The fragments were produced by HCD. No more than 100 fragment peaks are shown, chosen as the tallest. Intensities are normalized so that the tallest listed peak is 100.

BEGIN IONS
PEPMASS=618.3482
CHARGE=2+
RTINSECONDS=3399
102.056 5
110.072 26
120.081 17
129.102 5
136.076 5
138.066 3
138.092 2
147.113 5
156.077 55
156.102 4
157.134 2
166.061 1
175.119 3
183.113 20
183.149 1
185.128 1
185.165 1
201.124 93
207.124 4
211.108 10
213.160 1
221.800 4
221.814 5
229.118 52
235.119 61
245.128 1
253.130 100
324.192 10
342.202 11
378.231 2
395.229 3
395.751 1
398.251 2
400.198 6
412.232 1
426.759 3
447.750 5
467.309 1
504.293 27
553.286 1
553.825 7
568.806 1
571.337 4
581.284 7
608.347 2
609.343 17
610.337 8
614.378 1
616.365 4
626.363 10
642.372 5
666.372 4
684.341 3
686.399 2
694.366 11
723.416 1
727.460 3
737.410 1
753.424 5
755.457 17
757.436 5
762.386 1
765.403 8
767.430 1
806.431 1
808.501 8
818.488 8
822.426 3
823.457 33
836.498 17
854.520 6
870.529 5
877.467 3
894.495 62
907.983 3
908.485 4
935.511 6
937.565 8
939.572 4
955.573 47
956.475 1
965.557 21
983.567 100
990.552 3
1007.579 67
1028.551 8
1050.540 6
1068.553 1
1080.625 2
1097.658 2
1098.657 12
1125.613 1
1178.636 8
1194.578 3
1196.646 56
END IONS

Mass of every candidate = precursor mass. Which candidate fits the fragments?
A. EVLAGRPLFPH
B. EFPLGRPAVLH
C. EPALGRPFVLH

Answer A: EVLAGRPLFPH. For the b and y ions, the match counts are 18 for A, 3 for B and 3 for C.

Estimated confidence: very strong, 99%
Fragment matches:
102.056 a1
110.072 imm(H)
120.081 imm(F)
138.066 y1-H2O
156.077 y1
157.134 internal-LA-CO
185.128 internal-LA
185.165 internal-VL-CO
201.124 a2
211.108 b2-H2O
213.160 internal-VL
229.118 b2
235.119 y2-H2O
245.128 internal-FP
253.130 y2
324.192 b3-H2O
342.202 b3
395.229 b4-H2O
398.251 internal-LAGR
400.198 y3
412.232 y7++
447.750 y8++
504.293 y9++
553.825 y10++
608.347 b6-H2O
609.343 precursor-H2O++
610.337 y5
626.363 b6
723.416 b7
806.431 y7-NH3
808.501 a8
818.488 b8-H2O
823.457 y7
836.498 b8
877.467 y8-NH3
894.495 y8
955.573 a9
965.557 b9-H2O
983.567 b9
990.552 y9-NH3
1007.579 y9
1080.625 b10